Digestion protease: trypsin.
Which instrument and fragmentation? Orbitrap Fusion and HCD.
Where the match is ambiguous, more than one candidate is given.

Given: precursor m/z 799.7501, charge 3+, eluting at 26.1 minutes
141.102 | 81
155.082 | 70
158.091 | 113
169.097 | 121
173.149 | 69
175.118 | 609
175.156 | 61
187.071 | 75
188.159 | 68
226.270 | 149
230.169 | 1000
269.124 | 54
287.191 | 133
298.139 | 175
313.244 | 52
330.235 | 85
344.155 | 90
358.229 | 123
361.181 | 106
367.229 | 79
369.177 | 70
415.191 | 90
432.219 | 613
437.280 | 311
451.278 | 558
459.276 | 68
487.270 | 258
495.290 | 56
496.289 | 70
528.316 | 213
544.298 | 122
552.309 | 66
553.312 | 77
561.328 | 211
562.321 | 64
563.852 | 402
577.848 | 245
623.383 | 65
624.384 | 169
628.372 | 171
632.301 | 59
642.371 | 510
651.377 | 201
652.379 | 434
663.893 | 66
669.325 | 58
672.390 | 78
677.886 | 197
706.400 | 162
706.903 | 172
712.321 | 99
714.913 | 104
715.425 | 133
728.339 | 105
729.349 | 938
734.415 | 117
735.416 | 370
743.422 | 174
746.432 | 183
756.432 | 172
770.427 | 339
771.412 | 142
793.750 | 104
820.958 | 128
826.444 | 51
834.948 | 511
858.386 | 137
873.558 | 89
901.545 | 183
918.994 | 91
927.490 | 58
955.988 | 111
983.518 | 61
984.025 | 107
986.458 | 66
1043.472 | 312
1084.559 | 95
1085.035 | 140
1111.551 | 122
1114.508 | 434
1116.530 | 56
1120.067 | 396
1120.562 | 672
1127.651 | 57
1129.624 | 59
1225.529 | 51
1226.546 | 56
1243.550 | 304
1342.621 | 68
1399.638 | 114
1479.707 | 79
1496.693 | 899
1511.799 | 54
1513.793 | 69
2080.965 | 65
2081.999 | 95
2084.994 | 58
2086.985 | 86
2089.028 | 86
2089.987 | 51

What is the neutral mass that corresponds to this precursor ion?
Result 2396.228 Da; calc: (m/z − 1.00728) × 3.

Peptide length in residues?
It has 20 residues.

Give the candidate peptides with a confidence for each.
(+229.16)-GAEGK(+229.16)PGVEAGQEPAEAGER
Certainty: 0.99

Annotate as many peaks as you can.
230.169 → cleaved tag
729.349 → y7+
1496.693 → y15+
432.219 → y4+
175.118 → y1+
451.278 → b5++
834.948 → b13++
642.371 → b9++
1114.508 → y11+
770.427 → b12++
1043.472 → y10+
1243.550 → y12+
487.270 → b3+
577.848 → b8++
528.316 → b7++
677.886 → b10++
901.545 → b5+
298.139 → EPA internal
706.903 → b11++ 13C
706.400 → b11++
858.386 → y8+
287.191 → b1+
358.229 → b2+
169.097 → PA internal
1399.638 → y14+
158.091 → y1-NH3+
955.988 → y17++
984.025 → b16++ 13C
361.181 → y3+
793.750 → p-H2O+++
712.321 → y7-NH3+
918.994 → b15++
344.155 → y3-NH3+
415.191 → y4-NH3+
873.558 → a5+
330.235 → a2+
141.102 → PA-CO internal
187.071 → EG internal
369.177 → PAEA internal
155.082 → PG internal
1342.621 → y13+
459.276 → a3+
986.458 → y9+
983.518 → b16++
632.301 → y6+
1225.529 → y12-H2O+
826.444 → b13-NH3++

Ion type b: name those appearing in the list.
b1, b2, b3, b5, b7, b8, b9, b10, b11, b12, b13, b15 and b16.

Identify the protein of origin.
Next to BRCA1 gene 1 protein (NBR1, Q14596), residues 763 to 782.